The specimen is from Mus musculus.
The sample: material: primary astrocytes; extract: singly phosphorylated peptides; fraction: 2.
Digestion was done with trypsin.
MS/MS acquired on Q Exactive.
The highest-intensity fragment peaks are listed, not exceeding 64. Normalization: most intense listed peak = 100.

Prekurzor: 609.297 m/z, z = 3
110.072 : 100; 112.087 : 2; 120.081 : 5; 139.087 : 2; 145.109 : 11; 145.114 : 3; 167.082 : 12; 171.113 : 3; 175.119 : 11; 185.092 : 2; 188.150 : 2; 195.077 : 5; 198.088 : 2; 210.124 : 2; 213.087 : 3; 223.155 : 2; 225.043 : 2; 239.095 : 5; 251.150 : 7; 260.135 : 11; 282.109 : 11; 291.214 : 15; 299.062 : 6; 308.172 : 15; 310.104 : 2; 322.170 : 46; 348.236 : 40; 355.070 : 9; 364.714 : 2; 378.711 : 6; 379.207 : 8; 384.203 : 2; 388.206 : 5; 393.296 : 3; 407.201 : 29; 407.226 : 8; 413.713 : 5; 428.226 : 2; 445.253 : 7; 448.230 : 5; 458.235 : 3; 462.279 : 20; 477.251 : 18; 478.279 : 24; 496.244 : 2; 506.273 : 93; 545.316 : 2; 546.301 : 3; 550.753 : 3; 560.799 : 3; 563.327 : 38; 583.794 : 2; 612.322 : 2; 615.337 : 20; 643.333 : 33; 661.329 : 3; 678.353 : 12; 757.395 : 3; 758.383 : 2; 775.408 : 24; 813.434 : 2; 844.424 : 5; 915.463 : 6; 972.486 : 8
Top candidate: [iTRAQ4plex]-DFVHLGAS[Phospho]PDTNGK[iTRAQ4plex]
Conf.: near certain, 99%
Modified residues: an iTRAQ 4-plex tag on the N-terminus, phosphorylation on S8 and an iTRAQ 4-plex tag on K14; Theoretical neutral mass: 1824.8651 Da; Backbone bonds with an ion: 12 of 13; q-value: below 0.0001; Protein: Interferon regulatory factor 3 (Irf3, P70671); Protein positions: 116-129; Organism: Mus musculus; Precursor neutral mass: 1824.869 Da; Residues the ladder does not order: A7-S8
Annotation: {"Imm-H": 110.072, "Imm-F": 120.081, "cleaved tag": 145.109, "LG internal": 171.113, "PD-CO internal": 185.092, "PD internal": 213.087, "HL-CO internal": 223.155, "HL internal": 251.150, "b1": 260.135, "y1": 291.214, "HLG internal": 308.172, "b4++": 322.170, "y2": 348.236, "b5++": 378.711, "a2": 379.207, "FVH internal": 384.203, "y6++": 388.206, "b2": 407.201, "b6++": 407.226, "y3-NH3": 445.253, "y8-H3PO4++": 458.235, "y3": 462.279, "b8-H3PO4++": 477.251, "a3": 478.279, "b3": 506.273, "y4-H2O": 545.316, "y4-NH3": 546.301, "y4": 563.327, "a4": 615.337, "b4": 643.333, "y5-NH3": 661.329, "y5": 678.353, "y6-H2O": 757.395, "y6-NH3": 758.383, "y6": 775.408, "b6": 813.434, "y7-H3PO4": 844.424, "y8-H3PO4": 915.463, "y9-H3PO4": 972.486}